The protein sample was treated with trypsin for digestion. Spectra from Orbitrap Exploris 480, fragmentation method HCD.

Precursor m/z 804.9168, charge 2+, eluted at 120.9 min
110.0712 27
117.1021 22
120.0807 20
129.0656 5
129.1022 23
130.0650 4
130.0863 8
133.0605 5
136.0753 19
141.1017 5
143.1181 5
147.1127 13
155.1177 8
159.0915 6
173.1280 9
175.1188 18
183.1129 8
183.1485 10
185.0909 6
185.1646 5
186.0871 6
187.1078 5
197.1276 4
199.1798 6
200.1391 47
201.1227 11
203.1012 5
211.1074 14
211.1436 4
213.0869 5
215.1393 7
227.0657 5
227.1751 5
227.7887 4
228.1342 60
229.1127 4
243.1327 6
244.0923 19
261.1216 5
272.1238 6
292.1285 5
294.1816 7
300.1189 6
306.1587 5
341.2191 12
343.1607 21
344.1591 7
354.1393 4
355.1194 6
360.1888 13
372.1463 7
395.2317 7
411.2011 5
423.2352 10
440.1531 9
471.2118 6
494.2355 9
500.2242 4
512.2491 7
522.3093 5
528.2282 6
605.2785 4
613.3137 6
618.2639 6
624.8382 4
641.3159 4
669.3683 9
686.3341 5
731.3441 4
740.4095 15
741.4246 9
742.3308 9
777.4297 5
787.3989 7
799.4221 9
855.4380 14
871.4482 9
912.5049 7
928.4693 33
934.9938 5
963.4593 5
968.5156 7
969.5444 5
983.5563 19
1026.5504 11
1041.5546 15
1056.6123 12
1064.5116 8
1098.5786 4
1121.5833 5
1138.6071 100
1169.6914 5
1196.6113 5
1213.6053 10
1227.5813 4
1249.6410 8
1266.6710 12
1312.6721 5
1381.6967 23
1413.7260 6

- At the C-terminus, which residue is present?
  The residue is arginine (R).

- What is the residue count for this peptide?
  14 residues.

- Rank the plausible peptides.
  1. VQDQPLGMAFVTFR (confidence 0.99)

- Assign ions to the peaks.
  y1 +R 175.1188
y3 +TF 423.2352
y5 +FV 669.3683
y6 +A 740.4095
y7 +M 871.4482
y8 +G 928.4693
y9 +L 1041.5546
y10 +P 1138.6071
y11 +Q 1266.6710
y12 +D 1381.6967
b2 +VQ 228.1342
b3 +D 343.1607
y10-NH3 1121.5833
y11-NH3 1249.6410
b2-NH3 211.1074
a2 200.1391
internal VT-CO 173.1280
internal VT-H2O 183.1129
internal PL-CO 183.1485
internal VT 201.1227
internal PL 211.1436
internal QD 244.0923
Imm-F 120.0807

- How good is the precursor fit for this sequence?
  Taking 804.9138 as the calculated m/z, the error equals +3.8 ppm.